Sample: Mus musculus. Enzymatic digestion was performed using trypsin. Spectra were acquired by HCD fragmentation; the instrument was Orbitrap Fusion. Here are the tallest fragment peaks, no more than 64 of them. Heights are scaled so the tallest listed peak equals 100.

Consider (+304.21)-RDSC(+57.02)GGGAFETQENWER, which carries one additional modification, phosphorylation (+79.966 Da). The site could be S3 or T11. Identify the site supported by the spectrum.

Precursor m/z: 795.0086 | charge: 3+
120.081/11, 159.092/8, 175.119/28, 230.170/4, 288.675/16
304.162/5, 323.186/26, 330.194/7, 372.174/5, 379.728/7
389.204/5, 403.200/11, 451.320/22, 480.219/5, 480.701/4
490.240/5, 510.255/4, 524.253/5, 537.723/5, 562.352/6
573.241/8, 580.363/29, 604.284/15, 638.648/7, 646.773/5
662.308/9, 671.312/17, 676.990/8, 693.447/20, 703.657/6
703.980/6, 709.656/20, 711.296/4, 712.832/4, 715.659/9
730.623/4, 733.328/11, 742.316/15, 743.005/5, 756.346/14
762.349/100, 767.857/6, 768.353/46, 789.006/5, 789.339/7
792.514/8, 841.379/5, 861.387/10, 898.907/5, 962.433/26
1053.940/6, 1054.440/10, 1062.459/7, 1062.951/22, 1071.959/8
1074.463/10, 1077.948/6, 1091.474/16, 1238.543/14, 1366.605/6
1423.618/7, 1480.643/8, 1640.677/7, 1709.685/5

S3 accounts for y7 at 962.433, y8 at 1091.474 and y9 at 1238.543, which T11 cannot do. Modified at S3: (+304.21)-RDS(+79.97)C(+57.02)GGGAFETQENWER.

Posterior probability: 0.99
Matched peaks: y1 +R at 175.119, y2 +E at 304.162, y3 +W at 490.240, y4 +N at 604.284, y5 +E at 733.328, y6 +Q at 861.387, y7 +T at 962.433, y8 +E at 1091.474, y9 +F at 1238.543, y11 +GA at 1366.605, y12 +G at 1423.618, y13 +G at 1480.643, y14 +C(+57.02) at 1640.677, b2(2+) +(+304.21)-RD at 288.675, b3(2+) +S(+79.97) at 372.174, b5(2+) +C(+57.02)G at 480.701, b7(2+) +GG at 537.723, b8(2+) +A at 573.241, b9(2+) +F at 646.773, b10(2+) +E at 711.296, y15-H3PO4 at 1709.685, b3-H3PO4(2+) at 323.186, b4-H3PO4(2+) at 403.200, b8-H3PO4(2+) at 524.253, b10-H3PO4(2+) at 662.308, b11-H3PO4(2+) at 712.832, b13-H3PO4(2+) at 841.379, precursor-H3PO4(3+) at 762.349, precursor-H2O(3+) at 789.006, precursor-NH3(3+) at 789.339, imm F at 120.081, imm W at 159.092